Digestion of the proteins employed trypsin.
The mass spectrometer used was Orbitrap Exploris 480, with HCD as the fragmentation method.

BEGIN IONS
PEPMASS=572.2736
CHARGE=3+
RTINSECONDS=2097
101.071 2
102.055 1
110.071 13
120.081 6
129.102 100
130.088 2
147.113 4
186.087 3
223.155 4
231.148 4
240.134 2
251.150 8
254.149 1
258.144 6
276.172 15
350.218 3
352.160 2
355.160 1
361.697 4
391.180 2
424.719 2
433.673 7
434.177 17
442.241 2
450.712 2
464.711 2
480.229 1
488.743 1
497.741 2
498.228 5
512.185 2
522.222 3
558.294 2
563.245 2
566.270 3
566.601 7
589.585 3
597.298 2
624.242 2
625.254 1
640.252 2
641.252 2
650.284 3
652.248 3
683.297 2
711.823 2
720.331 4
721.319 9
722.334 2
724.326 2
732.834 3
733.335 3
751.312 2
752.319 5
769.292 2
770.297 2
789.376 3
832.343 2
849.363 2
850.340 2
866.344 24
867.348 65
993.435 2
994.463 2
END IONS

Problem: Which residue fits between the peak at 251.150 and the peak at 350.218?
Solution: The separation is 99.068, consistent with valine (V) at residue mass 99.068.

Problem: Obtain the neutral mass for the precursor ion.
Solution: 1713.799 Da, found by subtracting 1.00728 from the m/z and multiplying the difference by 3.

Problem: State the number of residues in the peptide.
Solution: 15 residues long.

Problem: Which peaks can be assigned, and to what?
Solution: 101.071 = immonium Q, 102.055 = immonium E, 110.071 = immonium H, 129.102 = y1-18, 130.088 = y1-17, 147.113 = y1, 223.155 = a2, 231.148 = b4-17^2+, 251.150 = b2, 258.144 = y2-18, 350.218 = b3, 352.160 = y6-18^2+, 361.697 = b6^2+, 391.180 = y3, 424.719 = b8-18^2+, 488.743 = b9-18^2+, 522.222 = y4, 566.270 = precursor-18^3+, 566.601 = precursor-17^3+, 597.298 = b11^2+, 650.284 = y5, 683.297 = y12^2+, 711.823 = b13-17^2+, 720.331 = b13^2+, 721.319 = y6, 724.326 = y13-17^2+, 732.834 = y13^2+, 733.335 = y13^2+ iso1, 789.376 = y14^2+, 832.343 = y7-17, 849.363 = y7, 993.435 = y9

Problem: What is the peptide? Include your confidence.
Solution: HLVKEDGSQAQMDEK
Match probability: 0.99

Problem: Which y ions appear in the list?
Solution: y1, y3, y4, y5, y6, y7, y9, y12, y13 and y14.